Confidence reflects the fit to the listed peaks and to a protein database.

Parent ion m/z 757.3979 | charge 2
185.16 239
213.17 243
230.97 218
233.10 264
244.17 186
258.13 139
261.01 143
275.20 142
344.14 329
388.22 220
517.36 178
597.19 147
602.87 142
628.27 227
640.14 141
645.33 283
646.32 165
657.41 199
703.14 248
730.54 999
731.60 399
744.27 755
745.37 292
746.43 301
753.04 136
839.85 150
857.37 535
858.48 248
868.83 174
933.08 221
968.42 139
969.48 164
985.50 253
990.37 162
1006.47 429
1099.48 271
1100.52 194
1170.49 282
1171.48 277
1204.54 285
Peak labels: 275.20: y2; 388.22: y3; 517.36: y4; 645.33: y5; 744.27: y6; 857.37: y7; 985.50: y8; 1099.48: y9; 1170.49: y10; 230.97: b2; 344.14: b3; 657.41: b6; 258.13: y2-NH3; 628.27: y5-NH3; 968.42: y8-NH3; 213.17: b2-H2O; 640.14: b6-NH3; 745.37: y6 13C; 858.48: y7 13C; 1100.52: y9 13C
Potential peptides:
#1 DDIANQIVQEIQK | 99%
Precursor error: +1.9 ppm
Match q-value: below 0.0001
Taxon: Filifactor alocis
Precursor neutral mass: 1512.781 Da

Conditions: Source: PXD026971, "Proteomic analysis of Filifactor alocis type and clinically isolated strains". The specimen is from Filifactor alocis. The sample: material: cells; medium: fastidious anaerobe agar; time: 3 days; extract: tryptic digest (PreOmics iST). Proteolysis was carried out with trypsin. Precursors were fragmented using HCD; instrument: Orbitrap Fusion. Fragment m/z values are accurate only to about 0.5.